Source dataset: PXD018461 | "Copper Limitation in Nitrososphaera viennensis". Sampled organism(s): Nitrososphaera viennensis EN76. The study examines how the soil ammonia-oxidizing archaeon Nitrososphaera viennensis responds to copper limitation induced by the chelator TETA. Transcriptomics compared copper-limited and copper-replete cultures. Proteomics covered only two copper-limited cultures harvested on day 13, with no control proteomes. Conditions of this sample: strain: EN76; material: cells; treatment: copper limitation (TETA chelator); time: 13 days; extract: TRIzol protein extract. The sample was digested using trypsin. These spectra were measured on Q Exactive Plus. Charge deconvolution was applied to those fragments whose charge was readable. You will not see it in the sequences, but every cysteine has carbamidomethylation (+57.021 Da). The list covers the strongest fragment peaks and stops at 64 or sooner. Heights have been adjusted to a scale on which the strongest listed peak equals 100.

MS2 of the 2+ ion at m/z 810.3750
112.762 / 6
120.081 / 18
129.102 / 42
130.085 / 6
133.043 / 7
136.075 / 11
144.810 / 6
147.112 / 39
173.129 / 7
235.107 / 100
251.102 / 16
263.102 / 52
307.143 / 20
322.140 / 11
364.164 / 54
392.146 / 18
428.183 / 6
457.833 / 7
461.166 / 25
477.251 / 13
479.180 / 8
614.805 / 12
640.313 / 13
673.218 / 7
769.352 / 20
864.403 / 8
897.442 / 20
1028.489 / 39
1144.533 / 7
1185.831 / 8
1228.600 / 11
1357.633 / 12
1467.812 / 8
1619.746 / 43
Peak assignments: 120.081 imm(F) | 129.102 y(1)-H2O | 130.085 y(1)-NH3 | 133.043 imm(C(cam)) | 136.075 imm(Y) | 147.112 y(1) | 235.107 a(2) | 263.102 b(2) | 307.143 y(2) | 364.164 y(3) | 392.146 b(3) | 461.166 b(4)-H2O | 477.251 y(4) | 479.180 b(4) | 614.805 y(10)++ | 640.313 y(5) | 769.352 y(6) | 897.442 y(7) | 1028.489 y(8) | 1228.600 y(10) | 1357.633 y(11) | 1619.746 p
Call: DFESLMKEYLGCK (firm, 99%)
Molecular formula: C71H110N16O23S2 | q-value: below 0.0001 | Organism: Nitrososphaera viennensis | Neutral mass: 1618.735 Da | Residues whose order the peaks leave open: D1-F2